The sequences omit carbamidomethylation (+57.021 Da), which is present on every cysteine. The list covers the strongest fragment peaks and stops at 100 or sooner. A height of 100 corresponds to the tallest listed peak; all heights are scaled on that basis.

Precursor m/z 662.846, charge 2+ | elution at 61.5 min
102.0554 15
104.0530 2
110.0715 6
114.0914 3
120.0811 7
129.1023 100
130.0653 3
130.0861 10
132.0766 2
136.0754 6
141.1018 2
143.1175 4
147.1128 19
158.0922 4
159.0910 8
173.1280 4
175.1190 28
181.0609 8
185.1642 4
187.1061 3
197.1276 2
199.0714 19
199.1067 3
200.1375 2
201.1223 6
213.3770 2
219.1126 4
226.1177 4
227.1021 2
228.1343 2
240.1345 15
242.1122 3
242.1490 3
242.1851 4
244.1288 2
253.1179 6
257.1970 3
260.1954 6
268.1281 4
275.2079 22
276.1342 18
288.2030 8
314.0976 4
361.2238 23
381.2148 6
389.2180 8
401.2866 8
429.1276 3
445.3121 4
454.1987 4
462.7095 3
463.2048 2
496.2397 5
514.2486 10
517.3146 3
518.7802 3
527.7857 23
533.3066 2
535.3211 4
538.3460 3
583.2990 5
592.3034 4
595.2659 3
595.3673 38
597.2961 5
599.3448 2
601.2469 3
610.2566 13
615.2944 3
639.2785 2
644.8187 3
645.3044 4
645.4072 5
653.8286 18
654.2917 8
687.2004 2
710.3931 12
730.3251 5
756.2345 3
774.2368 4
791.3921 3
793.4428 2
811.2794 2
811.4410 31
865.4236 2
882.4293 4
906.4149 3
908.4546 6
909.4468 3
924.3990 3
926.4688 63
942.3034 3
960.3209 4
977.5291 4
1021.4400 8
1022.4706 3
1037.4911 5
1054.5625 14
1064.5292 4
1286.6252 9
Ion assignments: 926.4688 -> y8+; 595.3673 -> y5+; 811.4410 -> y7+; 175.1190 -> y1+; 527.7857 -> y9++; 102.0554 -> Imm-E; 1054.5625 -> y9+; 710.3931 -> y6+; 514.2486 -> b4+; 288.2030 -> y2+; 401.2866 -> y3+; 110.0715 -> Imm-H; 253.1179 -> b2-H2O+; 381.2148 -> b3-H2O+; 908.4546 -> y8-H2O+; 496.2397 -> b4-H2O+; 583.2990 -> y10-H2O++; 730.3251 -> b6+; 1037.4911 -> b9+; 592.3034 -> y10++; 158.0922 -> y1-NH3+; 538.3460 -> y4+; 114.0914 -> a1+; 518.7802 -> y9-H2O++; 909.4468 -> y8-NH3+; 615.2944 -> b5+; 462.7095 -> b8++; 924.3990 -> b8+; 244.1288 -> int KD
Proposed peptide: [Formyl]-IEKDTDGHLIR - 0.85
Modifications: formylation on the N-terminus
Calculated monoisotopic mass: 1323.6783 Da
Intensity explained: 40%
Bonds covered: 10 of 10
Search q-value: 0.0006
Protein match: Na(+)/H(+) exchange regulatory cofactor NHE-RF3 (Pdzk1, Q9JIL4)
Protein positions: 26-36
Protein's organism: Mus musculus
Measured neutral mass: 1323.677 Da

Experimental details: Sample organism: Mus musculus. Sample conditions: genotype: wild type; material: kidney; extract: integral membrane fraction (carbonate-extracted); time: adult. The peptides come from proteins digested with trypsin.